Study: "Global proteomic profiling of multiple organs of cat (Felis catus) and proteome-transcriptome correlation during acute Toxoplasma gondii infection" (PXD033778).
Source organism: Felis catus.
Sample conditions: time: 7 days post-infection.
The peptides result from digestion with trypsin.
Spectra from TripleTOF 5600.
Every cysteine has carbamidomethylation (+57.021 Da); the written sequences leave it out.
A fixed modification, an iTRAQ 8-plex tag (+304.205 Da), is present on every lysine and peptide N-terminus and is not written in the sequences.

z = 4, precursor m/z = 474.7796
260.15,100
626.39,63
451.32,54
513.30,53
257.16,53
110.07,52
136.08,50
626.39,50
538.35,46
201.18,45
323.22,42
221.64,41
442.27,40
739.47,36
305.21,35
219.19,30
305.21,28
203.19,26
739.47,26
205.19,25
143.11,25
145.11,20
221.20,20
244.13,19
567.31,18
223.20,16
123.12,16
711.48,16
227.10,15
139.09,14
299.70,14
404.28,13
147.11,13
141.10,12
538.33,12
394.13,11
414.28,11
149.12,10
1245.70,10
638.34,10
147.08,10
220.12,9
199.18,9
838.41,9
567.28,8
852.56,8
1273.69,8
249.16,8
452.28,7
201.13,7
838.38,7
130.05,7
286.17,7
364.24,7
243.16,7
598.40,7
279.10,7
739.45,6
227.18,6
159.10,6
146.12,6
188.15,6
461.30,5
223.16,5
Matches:
- HALIIYDDLSK (99%)
Bonds covered: 7 of 10
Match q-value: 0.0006
Source protein: ATP synthase subunit alpha (ATP5F1A, A0ABI7YD11)
Taxon: Felis catus
Stretches of unproven order: Y6-L9
Peak identities:
  110.07 imm H
  136.08 imm Y
  221.64 b1++
  257.16 b2++
  305.21 tag ion
  394.13 YDD internal
  414.28 a1
  442.27 b1
  451.32 y1
  513.30 b2
  538.35 y2
  598.40 a3
  626.39 b3
  711.48 a4
  739.47 b4
  852.56 b5